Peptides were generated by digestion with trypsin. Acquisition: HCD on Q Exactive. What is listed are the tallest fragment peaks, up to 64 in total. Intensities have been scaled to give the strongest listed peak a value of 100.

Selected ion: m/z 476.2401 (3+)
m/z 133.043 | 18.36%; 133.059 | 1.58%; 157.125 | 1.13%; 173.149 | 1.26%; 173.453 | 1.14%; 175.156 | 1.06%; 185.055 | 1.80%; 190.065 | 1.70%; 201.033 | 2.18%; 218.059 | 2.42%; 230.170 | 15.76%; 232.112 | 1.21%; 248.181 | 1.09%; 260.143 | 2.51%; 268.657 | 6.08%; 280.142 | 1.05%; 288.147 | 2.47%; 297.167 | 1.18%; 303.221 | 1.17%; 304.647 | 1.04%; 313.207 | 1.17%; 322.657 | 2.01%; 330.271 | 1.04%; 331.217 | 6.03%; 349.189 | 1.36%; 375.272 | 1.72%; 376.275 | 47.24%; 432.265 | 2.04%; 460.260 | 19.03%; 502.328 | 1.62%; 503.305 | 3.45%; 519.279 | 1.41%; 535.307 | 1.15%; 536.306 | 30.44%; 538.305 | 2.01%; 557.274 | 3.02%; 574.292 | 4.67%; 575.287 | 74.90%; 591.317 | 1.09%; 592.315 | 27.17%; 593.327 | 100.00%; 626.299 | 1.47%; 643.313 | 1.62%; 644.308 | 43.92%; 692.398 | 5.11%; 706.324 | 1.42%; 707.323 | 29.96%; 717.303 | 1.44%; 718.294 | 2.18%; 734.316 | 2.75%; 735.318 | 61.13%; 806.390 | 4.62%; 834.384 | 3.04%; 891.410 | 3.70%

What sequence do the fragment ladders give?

Precursor (3+) at m/z 476.2401: neutral mass 1425.698 Da.

Starting from water plus a proton (19.018), the y series reads from the C-terminus:
y1 376.275: +357.257 = K(+229.16)
y2 536.306: +160.031 = C(+57.02)
y3 593.327: +57.021 = G
y4 692.398: +99.071 = V
Step from the final y ion to the whole peptide (MH+): 734.31 = a stretch of undetermined residues

b series from the N-terminal end, starting value H+ (1.007):
b1 331.217: +330.210 = T with the terminal +229.16
b2 460.260: +129.043 = E
b3 575.287: +115.027 = D
b4 735.318: +160.031 = C(+57.02)
b5 834.384: +99.066 = V
b6 891.410: +57.026 = G
What remains between the final b ion and the whole peptide (MH+, less water)? 517.29 = possibly C(+57.02) + K(+229.16) (order not shown)

The matching peptide is [TMT6plex]-TEDC[Carbamidomethyl]VGC[Carbamidomethyl]K[TMT6plex]; 1425.700 Da is its calculated mass.

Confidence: high
Identified fragments:
* 593.327 = y3
* 575.287 = b3
* 735.318 = b4
* 376.275 = y1
* 536.306 = y2
* 707.323 = a4
* 460.260 = b2
* 133.043 = imm C(cam)
* 230.170 = intact tag
* 268.657 = y2 2+
* 331.217 = b1
* 692.398 = y4
* 806.390 = a5
* 891.410 = b6
* 834.384 = b5
* 557.274 = b3-H2O
* 260.143 = y2-NH3 2+
* 218.059 = int GC[Carbamidomethyl]
* 432.265 = a2
* 190.065 = int GC[Carbamidomethyl]-CO
* 717.303 = b4-H2O
* 519.279 = y2-NH3
* 297.167 = y3 2+
* 303.221 = a1